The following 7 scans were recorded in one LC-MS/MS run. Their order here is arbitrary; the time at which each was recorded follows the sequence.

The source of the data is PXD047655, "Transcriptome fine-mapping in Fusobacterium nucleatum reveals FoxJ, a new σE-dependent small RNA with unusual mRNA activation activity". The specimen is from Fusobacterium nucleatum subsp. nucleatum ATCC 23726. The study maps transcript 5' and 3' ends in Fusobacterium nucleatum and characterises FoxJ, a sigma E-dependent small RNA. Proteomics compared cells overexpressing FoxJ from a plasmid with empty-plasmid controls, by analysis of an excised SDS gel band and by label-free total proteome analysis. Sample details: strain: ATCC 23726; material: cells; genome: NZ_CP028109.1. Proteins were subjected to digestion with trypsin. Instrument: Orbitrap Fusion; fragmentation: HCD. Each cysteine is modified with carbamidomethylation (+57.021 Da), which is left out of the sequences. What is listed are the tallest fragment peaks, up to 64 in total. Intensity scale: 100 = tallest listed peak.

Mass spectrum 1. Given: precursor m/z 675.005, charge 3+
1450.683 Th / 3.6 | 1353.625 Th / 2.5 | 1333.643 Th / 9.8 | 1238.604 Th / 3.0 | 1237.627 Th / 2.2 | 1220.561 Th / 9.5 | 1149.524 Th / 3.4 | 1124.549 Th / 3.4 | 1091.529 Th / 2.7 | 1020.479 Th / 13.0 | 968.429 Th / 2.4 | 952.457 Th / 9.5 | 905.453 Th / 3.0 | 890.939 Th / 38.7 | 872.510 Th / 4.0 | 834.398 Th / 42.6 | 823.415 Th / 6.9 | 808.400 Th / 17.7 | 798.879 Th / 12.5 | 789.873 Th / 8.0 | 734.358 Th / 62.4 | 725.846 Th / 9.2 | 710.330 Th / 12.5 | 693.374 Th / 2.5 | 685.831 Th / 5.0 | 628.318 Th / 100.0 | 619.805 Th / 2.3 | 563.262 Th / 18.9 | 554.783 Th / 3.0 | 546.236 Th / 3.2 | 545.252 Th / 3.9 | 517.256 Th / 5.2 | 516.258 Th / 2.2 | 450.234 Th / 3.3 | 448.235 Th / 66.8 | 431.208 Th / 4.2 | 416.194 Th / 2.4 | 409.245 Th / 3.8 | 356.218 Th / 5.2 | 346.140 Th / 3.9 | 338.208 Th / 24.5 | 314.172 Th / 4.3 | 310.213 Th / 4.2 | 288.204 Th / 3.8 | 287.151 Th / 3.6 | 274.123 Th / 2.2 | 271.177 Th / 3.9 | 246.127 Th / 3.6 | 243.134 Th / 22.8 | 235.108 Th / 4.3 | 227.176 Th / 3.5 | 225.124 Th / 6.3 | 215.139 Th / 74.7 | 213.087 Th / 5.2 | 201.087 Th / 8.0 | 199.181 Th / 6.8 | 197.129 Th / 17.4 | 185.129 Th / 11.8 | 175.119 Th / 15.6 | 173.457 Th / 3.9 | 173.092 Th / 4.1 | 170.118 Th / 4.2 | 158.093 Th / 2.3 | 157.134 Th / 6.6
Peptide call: EILAEPDFREIFN(deam)CIR - confident
What each peak is:
628.318 → y9++
215.139 → a2+
448.235 → y3+
734.358 → y11++
834.398 → y13++
890.939 → y14++
338.208 → b3-H2O+
243.134 → b2+
563.262 → y4+
175.119 → y1+
798.879 → y12++
710.330 → y5+
185.129 → int(LA)
952.457 → y7+
725.846 → y11-NH3++
789.873 → y12-H2O++
201.087 → int(AE)
823.415 → y6+
199.181 → int(IL-CO)
157.134 → int(LA-CO)
225.124 → b2-H2O+
356.218 → b3+
213.087 → int(PD)
685.831 → y10++
314.172 → int(LAE)
431.208 → y3-NH3+
173.092 → int(AE-CO)
545.252 → y4-H2O+
271.177 → y2-NH3+
288.204 → y2+
409.245 → b4-H2O+
246.127 → int(CI-CO)
1450.683 → y11-NH3+
227.176 → int(IL)
546.236 → y4-NH3+
1238.604 → y9-NH3+
554.783 → y8++
1091.529 → y8-NH3+
1353.625 → y10-NH3+
158.093 → y1-NH3+
619.805 → y9-NH3++
516.258 → int(PDFR)
274.123 → int(CI)
1237.627 → y9-H2O+
Retention time: 109.5 min

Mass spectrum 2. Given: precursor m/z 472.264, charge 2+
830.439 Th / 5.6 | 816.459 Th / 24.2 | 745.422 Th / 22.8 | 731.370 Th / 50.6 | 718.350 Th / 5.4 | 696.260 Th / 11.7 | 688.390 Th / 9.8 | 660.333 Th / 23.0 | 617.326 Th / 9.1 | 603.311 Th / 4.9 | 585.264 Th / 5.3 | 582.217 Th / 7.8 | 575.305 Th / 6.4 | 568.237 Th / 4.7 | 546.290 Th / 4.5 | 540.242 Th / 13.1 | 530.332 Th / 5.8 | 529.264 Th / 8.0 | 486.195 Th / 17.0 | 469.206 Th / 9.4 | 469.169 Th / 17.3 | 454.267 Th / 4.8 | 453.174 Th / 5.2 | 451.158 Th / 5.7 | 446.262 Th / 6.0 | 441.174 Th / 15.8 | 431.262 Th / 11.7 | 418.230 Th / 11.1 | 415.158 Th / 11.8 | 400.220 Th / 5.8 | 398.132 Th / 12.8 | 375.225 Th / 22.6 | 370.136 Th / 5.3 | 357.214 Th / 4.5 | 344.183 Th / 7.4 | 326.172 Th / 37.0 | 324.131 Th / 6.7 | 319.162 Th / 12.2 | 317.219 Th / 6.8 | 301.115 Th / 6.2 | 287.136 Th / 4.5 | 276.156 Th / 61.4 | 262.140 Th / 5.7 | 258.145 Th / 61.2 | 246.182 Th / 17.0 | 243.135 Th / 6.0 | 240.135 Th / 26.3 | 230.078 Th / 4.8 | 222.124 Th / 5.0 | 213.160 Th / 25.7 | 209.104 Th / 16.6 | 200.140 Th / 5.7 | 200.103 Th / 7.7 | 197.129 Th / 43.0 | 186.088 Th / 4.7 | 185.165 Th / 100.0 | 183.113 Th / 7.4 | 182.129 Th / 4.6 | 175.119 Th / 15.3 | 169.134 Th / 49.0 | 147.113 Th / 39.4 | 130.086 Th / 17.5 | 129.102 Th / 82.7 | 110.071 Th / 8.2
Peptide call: LVAGGDNAVK - confident
What each peak is:
185.165 → a2+
129.102 → y1-H2O+
731.370 → y8+
147.113 → y1+
213.160 → b2+
660.333 → y7+
130.086 → y1-NH3+
246.182 → y2+
431.262 → y4+
529.264 → y5-NH3+
317.219 → y3+
301.115 → int(DNA)
830.439 → y9+
603.311 → y6+
230.078 → int(GGD)
186.088 → int(AGG)
546.290 → y5+
Retention time: 32.5 min

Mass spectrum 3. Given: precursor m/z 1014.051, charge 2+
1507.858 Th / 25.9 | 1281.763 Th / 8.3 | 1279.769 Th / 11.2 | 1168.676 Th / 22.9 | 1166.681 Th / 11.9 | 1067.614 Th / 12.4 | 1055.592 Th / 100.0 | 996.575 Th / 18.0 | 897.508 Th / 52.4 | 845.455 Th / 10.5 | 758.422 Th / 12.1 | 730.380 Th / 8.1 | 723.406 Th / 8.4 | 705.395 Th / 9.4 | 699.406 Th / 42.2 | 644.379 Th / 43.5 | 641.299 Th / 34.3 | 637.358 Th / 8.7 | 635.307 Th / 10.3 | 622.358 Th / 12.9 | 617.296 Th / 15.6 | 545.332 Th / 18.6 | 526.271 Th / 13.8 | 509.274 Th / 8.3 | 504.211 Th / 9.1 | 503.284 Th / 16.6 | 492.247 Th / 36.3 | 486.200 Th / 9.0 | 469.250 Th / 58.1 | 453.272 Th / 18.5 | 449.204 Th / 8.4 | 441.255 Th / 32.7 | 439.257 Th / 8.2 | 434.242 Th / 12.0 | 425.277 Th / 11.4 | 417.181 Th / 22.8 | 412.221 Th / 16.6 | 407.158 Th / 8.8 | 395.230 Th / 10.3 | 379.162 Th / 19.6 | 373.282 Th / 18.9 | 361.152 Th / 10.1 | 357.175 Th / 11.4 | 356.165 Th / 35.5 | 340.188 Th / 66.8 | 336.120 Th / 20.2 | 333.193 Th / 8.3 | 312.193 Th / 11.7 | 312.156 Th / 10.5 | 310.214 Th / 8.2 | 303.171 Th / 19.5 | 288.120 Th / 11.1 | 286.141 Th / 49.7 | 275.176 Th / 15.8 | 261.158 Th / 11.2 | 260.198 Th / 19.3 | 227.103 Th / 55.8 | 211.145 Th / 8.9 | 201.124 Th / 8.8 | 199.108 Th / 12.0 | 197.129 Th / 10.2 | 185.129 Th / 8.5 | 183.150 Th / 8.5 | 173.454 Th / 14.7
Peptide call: LAN(deam)GYPEIIPLSNPITWK - probable
What each peak is:
1055.592 → y9+
340.188 → int(PEI)
644.379 → y5+
1507.858 → y13+
1168.676 → y10+
336.120 → int(N(deam)GY)
453.272 → int(PEII)
412.221 → int(PLSN)
617.296 → b6+
622.358 → int(PLSNPI)
758.422 → y6+
434.242 → y3+
312.193 → int(PIT)
357.175 → b4+
845.455 → y7+
407.158 → int(AN(deam)GY)
185.129 → b2+
1281.763 → y11+
333.193 → y2+
509.274 → int(PLSNP)
Retention time: 118.5 min

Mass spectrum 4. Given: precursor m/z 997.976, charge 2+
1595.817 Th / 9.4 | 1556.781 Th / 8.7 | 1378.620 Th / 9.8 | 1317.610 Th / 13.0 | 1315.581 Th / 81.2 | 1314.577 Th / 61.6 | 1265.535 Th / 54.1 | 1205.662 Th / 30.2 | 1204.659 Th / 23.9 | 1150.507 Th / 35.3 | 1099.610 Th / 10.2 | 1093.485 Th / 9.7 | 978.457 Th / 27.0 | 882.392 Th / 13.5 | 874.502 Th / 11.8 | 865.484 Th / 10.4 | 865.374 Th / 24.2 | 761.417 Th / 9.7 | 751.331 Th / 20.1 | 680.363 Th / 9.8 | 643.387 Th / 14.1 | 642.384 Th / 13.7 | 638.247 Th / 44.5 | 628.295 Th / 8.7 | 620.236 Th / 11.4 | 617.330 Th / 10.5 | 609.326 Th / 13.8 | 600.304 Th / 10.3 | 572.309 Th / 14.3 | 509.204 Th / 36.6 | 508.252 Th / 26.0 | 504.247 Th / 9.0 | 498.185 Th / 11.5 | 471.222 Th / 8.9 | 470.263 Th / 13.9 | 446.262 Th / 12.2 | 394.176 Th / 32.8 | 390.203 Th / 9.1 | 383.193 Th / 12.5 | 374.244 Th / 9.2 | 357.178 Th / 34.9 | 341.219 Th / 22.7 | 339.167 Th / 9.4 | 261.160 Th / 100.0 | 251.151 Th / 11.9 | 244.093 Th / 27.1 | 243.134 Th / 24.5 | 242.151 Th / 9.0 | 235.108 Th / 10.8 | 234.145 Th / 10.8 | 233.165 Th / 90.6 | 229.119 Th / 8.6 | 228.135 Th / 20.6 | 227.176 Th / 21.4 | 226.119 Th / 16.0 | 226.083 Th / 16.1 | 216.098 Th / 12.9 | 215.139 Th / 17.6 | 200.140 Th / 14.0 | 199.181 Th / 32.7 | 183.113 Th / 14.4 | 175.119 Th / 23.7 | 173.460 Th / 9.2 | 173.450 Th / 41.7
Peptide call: IFIENLN(deam)GDLNIEDCSK - confident
What each peak is:
261.160 → b2+
233.165 → a2+
1265.535 → y11+
638.247 → y5+
509.204 → y4+
1150.507 → y10+
357.178 → int(IEN)
394.176 → y3+
978.457 → y8+
865.374 → y7+
341.219 → int(LNI)
751.331 → y6+
470.263 → int(IENL)
620.236 → y5-H2O+
234.145 → y2+
617.330 → b5+
600.304 → b5-NH3+
1378.620 → y12+
1093.485 → y9+
339.167 → int(IEN-H2O)
374.244 → b3+
390.203 → int(FIE)
504.247 → int(FIEN)
Retention time: 96.6 min

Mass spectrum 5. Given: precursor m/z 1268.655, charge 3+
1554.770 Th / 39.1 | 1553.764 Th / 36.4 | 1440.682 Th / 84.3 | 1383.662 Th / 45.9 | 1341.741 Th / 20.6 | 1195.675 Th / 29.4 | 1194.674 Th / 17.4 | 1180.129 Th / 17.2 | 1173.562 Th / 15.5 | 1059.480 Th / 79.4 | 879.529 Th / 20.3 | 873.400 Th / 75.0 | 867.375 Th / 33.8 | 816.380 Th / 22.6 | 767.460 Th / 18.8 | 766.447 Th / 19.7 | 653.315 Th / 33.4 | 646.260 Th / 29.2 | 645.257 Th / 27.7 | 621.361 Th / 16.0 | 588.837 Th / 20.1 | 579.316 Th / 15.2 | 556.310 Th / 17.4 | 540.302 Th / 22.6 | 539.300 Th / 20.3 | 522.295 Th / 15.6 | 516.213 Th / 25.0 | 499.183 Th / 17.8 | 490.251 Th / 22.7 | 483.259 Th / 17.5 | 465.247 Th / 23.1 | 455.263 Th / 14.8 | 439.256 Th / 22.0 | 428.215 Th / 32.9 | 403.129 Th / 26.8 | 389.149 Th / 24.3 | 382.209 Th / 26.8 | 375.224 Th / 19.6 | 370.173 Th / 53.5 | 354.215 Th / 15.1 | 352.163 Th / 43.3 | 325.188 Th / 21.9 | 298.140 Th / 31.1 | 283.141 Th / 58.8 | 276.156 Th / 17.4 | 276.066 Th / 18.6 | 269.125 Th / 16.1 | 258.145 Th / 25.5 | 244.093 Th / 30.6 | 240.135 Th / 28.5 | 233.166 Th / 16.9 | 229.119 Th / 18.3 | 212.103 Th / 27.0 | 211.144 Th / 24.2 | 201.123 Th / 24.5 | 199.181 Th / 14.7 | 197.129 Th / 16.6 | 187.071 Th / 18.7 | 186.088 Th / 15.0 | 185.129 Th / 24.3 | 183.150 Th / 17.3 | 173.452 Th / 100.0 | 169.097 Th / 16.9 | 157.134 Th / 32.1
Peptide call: AIDQKPIIDTVFLGAGEPANSIIGPNIWGYYDVEK - confident
What each peak is:
1440.682 → y12+
1059.480 → y8+
873.400 → y7+
283.141 → int(PAN)
370.173 → int(PANS)
1383.662 → y11+
1554.770 → y13+ 13C
1553.764 → y13+
653.315 → y5+
428.215 → b4+
157.134 → a2+
298.140 → int(EPA)
382.209 → int(IGPN)
258.145 → y2-H2O+
185.129 → b2+
490.251 → y4+
540.302 → int(PIIDT)
816.380 → y6+
439.256 → int(PIID)
325.188 → int(PNI)
1341.741 → b12+
879.529 → b8+
539.300 → b10-H2O++
588.837 → b11-H2O++
766.447 → b7+
375.224 → y3+
499.183 → int(GYYD)
483.259 → int(PANSI)
1194.674 → b11+
556.310 → b5+
276.156 → y2+
269.125 → int(GPN)
354.215 → int(QKP)
186.088 → int(GAG)
Retention time: 130.6 min

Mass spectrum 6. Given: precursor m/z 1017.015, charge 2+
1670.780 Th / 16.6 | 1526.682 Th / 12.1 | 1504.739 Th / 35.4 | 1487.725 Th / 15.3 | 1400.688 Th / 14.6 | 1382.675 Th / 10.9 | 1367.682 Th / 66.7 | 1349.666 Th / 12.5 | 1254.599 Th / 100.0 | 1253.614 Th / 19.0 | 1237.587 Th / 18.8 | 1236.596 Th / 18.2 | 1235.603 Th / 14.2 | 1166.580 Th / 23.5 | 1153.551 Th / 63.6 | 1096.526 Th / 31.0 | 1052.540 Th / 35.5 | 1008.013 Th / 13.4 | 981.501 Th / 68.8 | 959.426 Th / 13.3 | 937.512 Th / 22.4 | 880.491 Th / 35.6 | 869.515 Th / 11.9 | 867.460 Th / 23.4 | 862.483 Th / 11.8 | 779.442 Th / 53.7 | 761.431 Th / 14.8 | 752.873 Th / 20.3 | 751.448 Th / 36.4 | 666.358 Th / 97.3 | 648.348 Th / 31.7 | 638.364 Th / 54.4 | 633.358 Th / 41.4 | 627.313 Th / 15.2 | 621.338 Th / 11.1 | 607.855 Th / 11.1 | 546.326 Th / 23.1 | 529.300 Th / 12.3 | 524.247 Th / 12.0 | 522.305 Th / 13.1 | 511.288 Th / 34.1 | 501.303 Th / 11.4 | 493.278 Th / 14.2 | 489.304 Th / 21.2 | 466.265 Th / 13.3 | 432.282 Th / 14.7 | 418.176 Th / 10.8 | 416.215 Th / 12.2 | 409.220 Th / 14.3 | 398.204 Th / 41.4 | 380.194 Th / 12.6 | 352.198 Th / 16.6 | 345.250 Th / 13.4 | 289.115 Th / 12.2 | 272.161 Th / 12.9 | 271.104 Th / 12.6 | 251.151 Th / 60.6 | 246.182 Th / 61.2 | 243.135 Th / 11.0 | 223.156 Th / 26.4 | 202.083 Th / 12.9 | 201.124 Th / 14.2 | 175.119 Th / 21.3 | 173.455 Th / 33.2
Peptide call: SGLGTLHLTGN(deam)NSFSGGSVVK - confident
What each peak is:
1254.599 → y13+
666.358 → b7+
981.501 → y10+
1367.682 → y14+
1153.551 → y12+
246.182 → y2+
251.151 → int(LH)
638.364 → a7+
779.442 → b8+
398.204 → b5-H2O+
633.358 → y7+
751.448 → a8+
880.491 → b9+
1052.540 → b11+
1504.739 → y15+
511.288 → b6-H2O+
648.348 → b7-H2O+
1096.526 → y11+
223.156 → int(LH-CO)
1166.580 → b12+
867.460 → y9+
546.326 → y6+
937.512 → b10+
489.304 → y5+
752.873 → y15++
1253.614 → b13+
1236.596 → b13-NH3+
1670.780 → b18-H2O+
352.198 → int(TLH)
1487.725 → b15+
627.313 → b13++
761.431 → b8-H2O+
432.282 → y4+
1400.688 → b14+
409.220 → int(GTLH)
1235.603 → b13-H2O+
1008.013 → precursor-H2O++
345.250 → y3+
272.161 → int(LGT)
202.083 → int(NS)
1349.666 → y14-H2O+
529.300 → b6+
416.215 → b5+
289.115 → int(SGGS)
862.483 → b9-H2O+
501.303 → a6+
1382.675 → b14-H2O+
Retention time: 83.7 min

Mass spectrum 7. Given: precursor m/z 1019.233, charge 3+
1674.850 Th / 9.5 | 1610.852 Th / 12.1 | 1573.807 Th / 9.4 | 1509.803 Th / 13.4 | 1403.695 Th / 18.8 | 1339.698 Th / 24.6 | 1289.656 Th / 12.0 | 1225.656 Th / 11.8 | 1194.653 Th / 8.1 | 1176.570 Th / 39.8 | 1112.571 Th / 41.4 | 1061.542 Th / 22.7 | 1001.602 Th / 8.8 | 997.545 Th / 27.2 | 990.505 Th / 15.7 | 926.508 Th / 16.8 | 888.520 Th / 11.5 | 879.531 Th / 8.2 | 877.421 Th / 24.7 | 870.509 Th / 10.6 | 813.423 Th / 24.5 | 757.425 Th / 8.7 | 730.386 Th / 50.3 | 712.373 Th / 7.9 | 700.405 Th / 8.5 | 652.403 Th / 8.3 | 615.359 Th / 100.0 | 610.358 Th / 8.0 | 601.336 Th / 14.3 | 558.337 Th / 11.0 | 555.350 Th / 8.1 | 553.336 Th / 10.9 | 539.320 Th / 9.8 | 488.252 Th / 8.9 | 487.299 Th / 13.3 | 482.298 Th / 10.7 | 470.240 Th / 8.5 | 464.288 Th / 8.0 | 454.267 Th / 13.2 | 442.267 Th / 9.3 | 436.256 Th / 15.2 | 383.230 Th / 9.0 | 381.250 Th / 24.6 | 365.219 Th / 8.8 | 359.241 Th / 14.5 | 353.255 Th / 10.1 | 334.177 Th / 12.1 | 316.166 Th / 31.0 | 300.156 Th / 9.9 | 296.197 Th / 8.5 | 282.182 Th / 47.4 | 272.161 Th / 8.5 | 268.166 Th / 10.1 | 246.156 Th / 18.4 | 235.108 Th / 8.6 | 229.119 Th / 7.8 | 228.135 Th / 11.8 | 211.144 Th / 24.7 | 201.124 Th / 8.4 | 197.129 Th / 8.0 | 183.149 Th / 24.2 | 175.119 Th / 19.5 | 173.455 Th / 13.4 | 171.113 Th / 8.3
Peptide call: FSVLTAVGLLPIAVTGINIDALM(ox)N(deam)GAQIAR - confident
What each peak is:
615.359 → y6+
730.386 → y7+
282.182 → int(PIA)
1112.571 → y11-CH4SO+
1176.570 → y11+
316.166 → b3-H2O+
997.545 → y10-CH4SO+
211.144 → int(LP)
877.421 → y8+
1339.698 → y13-CH4SO+
381.250 → int(GLLP)
813.423 → y8-CH4SO+
183.149 → int(LP-CO)
1061.542 → y10+
175.119 → y1+
1403.695 → y13+
246.156 → y2+
926.508 → y9-CH4SO+
990.505 → y9+
359.241 → y3+
601.336 → b6-H2O+
1509.803 → y15-CH4SO+
487.299 → y4+
334.177 → b3+
1610.852 → y16-CH4SO+
1289.656 → y12+
1225.656 → y12-CH4SO+
228.135 → int(IN)
888.520 → b9+
558.337 → y5+
482.298 → int(PIAVT)
870.509 → b9-H2O+
300.156 → int(IDA)
539.320 → int(PIAVTG)
1674.850 → y16+
1573.807 → y15+
1001.602 → b10+
757.425 → b8-H2O+
235.108 → b2+
272.161 → int(TAV)
700.405 → b7-H2O+
201.124 → int(VT)
171.113 → int(AV)
229.119 → int(ID)
Retention time: 132.8 min